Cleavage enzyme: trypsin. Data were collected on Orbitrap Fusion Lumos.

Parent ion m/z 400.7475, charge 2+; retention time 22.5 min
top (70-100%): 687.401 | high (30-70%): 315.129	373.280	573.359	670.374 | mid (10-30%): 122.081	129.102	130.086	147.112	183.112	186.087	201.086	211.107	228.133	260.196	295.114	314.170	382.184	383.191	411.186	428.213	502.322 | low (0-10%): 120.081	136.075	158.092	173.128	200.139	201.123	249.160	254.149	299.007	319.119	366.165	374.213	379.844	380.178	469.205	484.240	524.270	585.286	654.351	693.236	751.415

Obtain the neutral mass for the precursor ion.
It comes to 799.480 Da, via (m/z − 1.00728) × 2.

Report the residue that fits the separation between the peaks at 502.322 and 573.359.
Peak-to-peak difference 71.037; matches alanine (A), residue mass 71.037.

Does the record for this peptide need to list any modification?
The answer is no.

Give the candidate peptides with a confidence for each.
LNAELLK - secure

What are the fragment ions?
129.102 = y1-H2O, 130.086 = y1-NH3, 147.112 = y1, 158.092 = internal NA-CO, 186.087 = internal NA, 200.139 = a2, 201.086 = internal AE, 211.107 = b2-NH3, 228.133 = b2, 260.196 = y2, 314.170 = internal AEL, 315.129 = internal NAE, 373.280 = y3, 411.186 = b4-NH3, 428.213 = b4, 502.322 = y4, 524.270 = b5-NH3, 573.359 = y5, 670.374 = y6-NH3, 687.401 = y6

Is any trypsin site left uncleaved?
No site was missed.

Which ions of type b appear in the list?
b2 and b4.

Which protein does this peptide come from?
Uncharacterized protein (SS50377_18377, V6LC37), residues 211 to 217.

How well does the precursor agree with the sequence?
The theoretical value, m/z 400.7475, yields a relative error of +0.1 ppm.